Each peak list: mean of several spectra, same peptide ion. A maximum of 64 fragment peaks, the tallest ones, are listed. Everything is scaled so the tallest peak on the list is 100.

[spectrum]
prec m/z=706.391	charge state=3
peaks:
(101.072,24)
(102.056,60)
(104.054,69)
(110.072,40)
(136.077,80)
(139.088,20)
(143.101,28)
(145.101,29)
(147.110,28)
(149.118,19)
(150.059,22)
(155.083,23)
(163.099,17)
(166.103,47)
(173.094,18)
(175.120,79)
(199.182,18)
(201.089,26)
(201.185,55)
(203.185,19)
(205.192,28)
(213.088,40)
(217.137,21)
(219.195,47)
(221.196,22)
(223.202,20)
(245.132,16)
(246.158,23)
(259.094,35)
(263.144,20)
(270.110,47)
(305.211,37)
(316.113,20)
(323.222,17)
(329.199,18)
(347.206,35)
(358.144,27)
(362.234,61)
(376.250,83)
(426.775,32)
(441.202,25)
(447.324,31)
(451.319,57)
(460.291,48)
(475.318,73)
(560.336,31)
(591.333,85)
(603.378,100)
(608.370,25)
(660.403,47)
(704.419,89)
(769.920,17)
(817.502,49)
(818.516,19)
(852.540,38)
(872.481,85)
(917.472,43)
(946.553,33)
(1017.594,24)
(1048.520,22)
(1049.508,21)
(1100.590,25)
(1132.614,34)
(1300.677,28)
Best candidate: [+304.2054]-GLQGPDIDAELIMLTAR, high, 99%
PTMs: an iTRAQ 8-plex tag on the N-terminus; Formula: C85[13C]7H157N24[15N]O29S; Monoisotopic mass: 2116.1505 Da; Share of listed intensity explained: 60%; Bonds covered: 15 of 16; Source protein: Histidine--tRNA ligase (hisS, P60906); Position in protein: 134-150; Taxon: Escherichia coli; Residues the ladder does not order: P5-D6
Annotation: Imm-Q 101.07, Imm-E 102.06, Imm-M 104.05, internal TA-CO 145.10, internal GP 155.08, internal TA 173.09, y1 175.12, internal AE 201.09, internal PD 213.09, internal IM-CO 217.14, internal IM 245.13, y2 246.16, internal GPD 270.11, tag ion 305.21, internal DAE 316.11, y3-H2O 329.20, y3 347.21, b1 362.23, internal PDID 441.20, a2 447.32, y4 460.29, b2 475.32, y5 591.33, b3 603.38, b4 660.40, y6 704.42, y7 817.50, y7 iso1 818.52, b6 872.48, y8 946.55, y9 1017.59, b8 1100.59, y10 1132.61, b10 1300.68

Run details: The biological material was derived from Escherichia coli. The spectra were recorded with HCD fragmentation.